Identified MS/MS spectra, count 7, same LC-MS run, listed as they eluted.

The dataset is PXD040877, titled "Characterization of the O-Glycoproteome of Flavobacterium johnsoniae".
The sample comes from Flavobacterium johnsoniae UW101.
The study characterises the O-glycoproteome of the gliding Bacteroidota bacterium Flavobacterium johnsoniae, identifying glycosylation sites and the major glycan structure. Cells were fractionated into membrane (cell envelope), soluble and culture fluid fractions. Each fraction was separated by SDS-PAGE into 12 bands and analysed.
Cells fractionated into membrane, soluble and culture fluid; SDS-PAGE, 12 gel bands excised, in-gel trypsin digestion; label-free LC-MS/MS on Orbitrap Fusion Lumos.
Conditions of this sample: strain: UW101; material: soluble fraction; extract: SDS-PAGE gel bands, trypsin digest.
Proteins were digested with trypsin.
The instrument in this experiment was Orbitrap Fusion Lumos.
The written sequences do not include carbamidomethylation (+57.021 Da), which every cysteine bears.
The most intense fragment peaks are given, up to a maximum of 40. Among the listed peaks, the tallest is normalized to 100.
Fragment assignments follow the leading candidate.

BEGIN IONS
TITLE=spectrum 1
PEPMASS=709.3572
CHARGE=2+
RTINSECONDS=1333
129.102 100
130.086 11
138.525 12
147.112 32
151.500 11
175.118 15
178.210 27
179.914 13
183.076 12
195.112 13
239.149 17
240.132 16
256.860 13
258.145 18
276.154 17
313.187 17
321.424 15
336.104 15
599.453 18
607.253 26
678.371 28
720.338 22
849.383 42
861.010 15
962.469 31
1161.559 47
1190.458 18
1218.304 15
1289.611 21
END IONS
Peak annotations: [(147.112, "y1 +K"), (276.154, "y2 +E"), (607.253, "y5 +SDE"), (720.338, "y6 +L"), (849.383, "y7 +E"), (962.469, "y8 +I"), (1161.559, "y10 +AQ"), (1289.611, "y11 +Q"), (129.102, "y1-H2O"), (130.086, "y1-NH3"), (258.145, "y2-H2O"), (239.149, "b2-H2O"), (240.132, "b2-NH3"), (313.187, "internal AQI")]
Best candidate: KQAQIELSDEEK, probability 0.99

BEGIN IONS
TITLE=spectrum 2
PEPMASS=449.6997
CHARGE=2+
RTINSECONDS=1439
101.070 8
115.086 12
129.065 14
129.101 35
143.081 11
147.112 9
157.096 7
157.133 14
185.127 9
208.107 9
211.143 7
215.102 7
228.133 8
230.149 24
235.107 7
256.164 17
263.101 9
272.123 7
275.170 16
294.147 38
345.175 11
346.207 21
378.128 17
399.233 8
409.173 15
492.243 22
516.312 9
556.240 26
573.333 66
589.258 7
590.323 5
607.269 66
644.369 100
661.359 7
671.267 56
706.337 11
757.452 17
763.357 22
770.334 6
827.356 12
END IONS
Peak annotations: [(147.112, "y1 +K"), (294.147, "y2 +M(ox)"), (409.173, "y3 +D"), (556.240, "y4 +F"), (671.267, "y5 +D"), (770.334, "y6 +V"), (827.356, "y7 +G"), (129.065, "b2 +AG"), (228.133, "b3 +V"), (129.101, "y1-H2O"), (230.149, "y2-CH4SO"), (345.175, "y3-CH4SO"), (492.243, "y4-CH4SO"), (607.269, "y5-CH4SO"), (706.337, "y6-CH4SO"), (763.357, "y7-CH4SO"), (101.070, "a2"), (272.123, "internal GVD"), (378.128, "internal DFD")]
Best candidate: AGVDFDM(ox)K, probability 0.99
Probably mixed in: AAIAGGIAGAK [z=2] - b2 143.081, b3 256.164, y3 275.170, y4 346.207, y6 516.312, y7 573.333, y8 644.369, y9 757.452

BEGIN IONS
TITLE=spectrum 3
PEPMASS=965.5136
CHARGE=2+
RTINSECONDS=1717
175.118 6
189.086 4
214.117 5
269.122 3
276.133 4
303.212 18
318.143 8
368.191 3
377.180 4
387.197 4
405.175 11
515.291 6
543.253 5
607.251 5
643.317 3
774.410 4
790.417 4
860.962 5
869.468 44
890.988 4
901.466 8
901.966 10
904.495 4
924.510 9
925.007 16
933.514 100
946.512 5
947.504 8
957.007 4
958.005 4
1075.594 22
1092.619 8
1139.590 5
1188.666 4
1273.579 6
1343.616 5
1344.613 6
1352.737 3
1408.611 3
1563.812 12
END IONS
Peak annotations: [(303.212, "y2 +RK"), (515.291, "y4 +PD"), (214.117, "b3 +VGG"), (774.410, "b8"), (1139.590, "y9-NH3"), (368.191, "b5-H2O"), (643.317, "b7-H2O"), (957.007, "p-NH3(2+)")]
Best candidate: VGGATFQIPM(ox)QIRPDRK, probability 0.90

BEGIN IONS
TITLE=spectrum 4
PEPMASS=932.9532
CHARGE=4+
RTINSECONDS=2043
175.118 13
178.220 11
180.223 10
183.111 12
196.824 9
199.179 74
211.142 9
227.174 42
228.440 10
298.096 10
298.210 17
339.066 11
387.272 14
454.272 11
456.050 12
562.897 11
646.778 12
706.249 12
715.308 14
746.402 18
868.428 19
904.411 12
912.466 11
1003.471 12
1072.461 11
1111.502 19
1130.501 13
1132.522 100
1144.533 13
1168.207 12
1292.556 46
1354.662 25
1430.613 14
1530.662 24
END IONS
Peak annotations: [(175.118, "y1 +R"), (387.272, "y3 +LV"), (746.402, "y6 +ETE"), (1132.522, "y9 +PEC"), (1292.556, "y10 +C"), (646.778, "y10(2+)"), (715.308, "y11(2+) +H"), (1530.662, "y12 +T"), (1111.502, "y27(3+)"), (1144.533, "y28(3+) +V"), (1168.207, "y29(3+) +A"), (227.174, "b2 +II"), (298.210, "b3 +A"), (199.179, "a2"), (298.096, "internal HC")]
Best candidate: IIAVDLEKRPENSEVTQYITHCPECETELVR, probability 0.90

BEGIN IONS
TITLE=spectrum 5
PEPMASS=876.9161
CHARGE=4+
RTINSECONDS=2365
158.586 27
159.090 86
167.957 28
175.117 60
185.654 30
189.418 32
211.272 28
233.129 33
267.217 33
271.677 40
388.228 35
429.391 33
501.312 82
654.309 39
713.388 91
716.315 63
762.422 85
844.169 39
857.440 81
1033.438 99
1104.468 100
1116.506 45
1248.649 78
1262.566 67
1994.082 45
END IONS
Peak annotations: [(175.117, "y1 +R"), (388.228, "y4 +AAA"), (501.312, "y5 +L"), (713.388, "y7 +PD"), (857.440, "y9 +GS"), (716.315, "b6"), (1033.438, "b9 +TTD"), (1104.468, "b10 +A"), (1116.506, "b19-H2O(2+)"), (159.090, "imm(W)")]
Best candidate: RIESDDTTDAWYPQLHSFSVGLEGSPDLAAAR, probability 0.90

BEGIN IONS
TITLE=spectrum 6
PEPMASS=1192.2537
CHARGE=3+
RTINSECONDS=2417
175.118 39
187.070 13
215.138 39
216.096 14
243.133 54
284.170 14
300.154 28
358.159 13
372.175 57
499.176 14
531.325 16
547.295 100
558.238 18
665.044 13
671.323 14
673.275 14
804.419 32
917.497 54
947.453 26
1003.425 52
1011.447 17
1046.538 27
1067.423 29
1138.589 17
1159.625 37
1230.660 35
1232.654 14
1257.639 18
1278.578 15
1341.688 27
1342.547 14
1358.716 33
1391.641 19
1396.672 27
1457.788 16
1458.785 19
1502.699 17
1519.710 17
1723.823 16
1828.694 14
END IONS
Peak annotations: [(175.118, "y1 +R"), (531.325, "y4 +KLD"), (804.419, "y7 +SGE"), (917.497, "y8 +L"), (1046.538, "y9 +E"), (1159.625, "y10 +L"), (1230.660, "y11 +A"), (1358.716, "y12 +Q"), (1457.788, "y13 +V"), (243.133, "b2 +LE"), (372.175, "b3 +E"), (671.323, "b6 +IDA"), (1341.688, "y12-NH3"), (215.138, "a2"), (187.070, "internal DA"), (216.096, "internal NT"), (300.154, "internal IDA"), (358.159, "internal EID"), (1458.785, "y13 iso1")]
Best candidate: LEEIDAIADNSEKPTFENTVQALELSGEKLDR, probability 0.90

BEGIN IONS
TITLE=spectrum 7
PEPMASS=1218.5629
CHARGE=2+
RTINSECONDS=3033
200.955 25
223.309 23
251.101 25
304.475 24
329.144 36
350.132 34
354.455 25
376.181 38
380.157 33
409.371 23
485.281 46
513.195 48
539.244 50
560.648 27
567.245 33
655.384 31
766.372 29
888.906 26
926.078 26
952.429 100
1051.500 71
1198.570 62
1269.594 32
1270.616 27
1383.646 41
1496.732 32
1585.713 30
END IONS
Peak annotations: [(376.181, "y3 +NDK"), (539.244, "y4 +Y"), (766.372, "y6 +NL"), (952.429, "y8 +GE"), (1051.500, "y9 +V"), (1198.570, "y10 +F"), (1269.594, "y11 +A"), (1383.646, "y12 +N"), (1496.732, "y13 +I"), (251.101, "b2 +YS"), (513.195, "b4 +FD"), (380.157, "b3-H2O"), (329.144, "internal VDN"), (350.132, "internal SFD")]
Best candidate: YSFDVDNVINAFVGENLYNDK, probability 0.99